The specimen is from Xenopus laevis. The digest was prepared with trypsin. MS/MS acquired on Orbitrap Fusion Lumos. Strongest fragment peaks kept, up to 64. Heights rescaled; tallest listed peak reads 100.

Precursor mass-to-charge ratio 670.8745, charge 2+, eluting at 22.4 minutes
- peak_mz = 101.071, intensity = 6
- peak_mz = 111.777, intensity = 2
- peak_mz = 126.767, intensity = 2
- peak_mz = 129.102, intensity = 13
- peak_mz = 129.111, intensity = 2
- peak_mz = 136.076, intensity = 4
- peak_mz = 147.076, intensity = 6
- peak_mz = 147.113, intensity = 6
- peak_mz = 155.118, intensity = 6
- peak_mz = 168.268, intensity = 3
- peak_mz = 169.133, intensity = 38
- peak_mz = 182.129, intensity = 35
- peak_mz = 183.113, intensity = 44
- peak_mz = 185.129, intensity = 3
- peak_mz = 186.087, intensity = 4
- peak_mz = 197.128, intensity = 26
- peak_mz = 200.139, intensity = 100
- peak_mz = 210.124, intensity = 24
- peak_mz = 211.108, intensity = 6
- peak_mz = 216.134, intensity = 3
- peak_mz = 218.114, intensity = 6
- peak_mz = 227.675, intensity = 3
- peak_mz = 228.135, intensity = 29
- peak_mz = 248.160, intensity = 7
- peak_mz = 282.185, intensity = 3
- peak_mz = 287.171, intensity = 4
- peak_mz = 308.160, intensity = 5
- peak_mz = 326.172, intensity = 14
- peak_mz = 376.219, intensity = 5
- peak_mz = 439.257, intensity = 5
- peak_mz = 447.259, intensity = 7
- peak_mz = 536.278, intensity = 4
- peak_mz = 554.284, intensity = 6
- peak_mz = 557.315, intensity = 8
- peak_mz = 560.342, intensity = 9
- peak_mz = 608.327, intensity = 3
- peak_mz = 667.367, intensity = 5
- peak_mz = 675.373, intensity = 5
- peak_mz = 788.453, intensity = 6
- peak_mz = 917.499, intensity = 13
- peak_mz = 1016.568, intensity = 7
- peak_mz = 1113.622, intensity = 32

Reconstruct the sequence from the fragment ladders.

The precursor sits at m/z 670.8745 with charge 2+, so the neutral mass is 1339.734 Da.

y ladder from the C-terminus, baseline water + proton = 19.018:
y1 147.113: +128.095 = K
y2 248.160: +101.047 = T
y3 376.219: +128.059 = Q
y4 447.259: +71.040 = A
y5 560.342: +113.083 = L/I
y6 675.373: +115.031 = D
y7 788.453: +113.080 = L/I
y8 917.499: +129.046 = E
y9 1016.568: +99.069 = V
y10 1113.622: +97.054 = P
Delta mass, final y ion to intact peptide (MH+): 227.12 = a gap that could be A + R, or L/I + N, or Q + V

These singly charged ions give only part of the sequence: {227.12}PVELDLAQTK. Read L as L or I.

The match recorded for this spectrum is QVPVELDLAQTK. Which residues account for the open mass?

QV accounts for the 227.12 gap (calc. 227.127).
Whole peptide: calculated 1339.735 Da, measured 1339.734.

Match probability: 0.99
Interpreted peaks:
101.07  a1
129.10  y1-H2O
147.11  y1
169.13  int. VP-CO
185.13  int. LA
197.13  int. VP
200.14  a2
210.12  b2-H2O
211.11  b2-NH3
228.14  b2
248.16  y2
308.16  b3-NH3
326.17  int. PVE
376.22  y3
439.26  int. PVEL
447.26  y4
536.28  b5-NH3
554.28  int. PVELD
557.32  y10++
560.34  y5
667.37  int. PVELDL
675.37  y6
788.45  y7
917.50  y8
1016.57  y9
1113.62  y10